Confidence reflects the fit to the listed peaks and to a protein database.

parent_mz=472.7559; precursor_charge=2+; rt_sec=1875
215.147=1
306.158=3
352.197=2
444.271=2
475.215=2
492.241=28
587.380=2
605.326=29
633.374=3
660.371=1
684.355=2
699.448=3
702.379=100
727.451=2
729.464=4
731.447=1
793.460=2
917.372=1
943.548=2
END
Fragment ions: 306.158 -> y2, 475.215 -> y3-NH3, 492.241 -> y3, 605.326 -> y4, 702.379 -> y5
Peptide call: ELPLWMR - 99%
Molecular formula: C44H69N11O10S | Calculated mass: 943.4950 Da | Mass error: +2.4 ppm | Bond coverage: 4 of 6 | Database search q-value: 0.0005 | Measured neutral mass: 943.497 Da

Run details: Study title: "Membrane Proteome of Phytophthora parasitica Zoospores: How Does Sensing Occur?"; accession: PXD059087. organism=Phytophthora nicotianae. Sample conditions: material: zoospore flagella membrane fraction; time: zoospore stage; medium: V8 liquid medium, then 2% water agar for 7 days, zoospores released in water; extract: membrane-enriched (Mem-PER), SDS-PAGE gel band in-gel tryptic digest. Cleaved with trypsin. Which instrument? timsTOF Pro.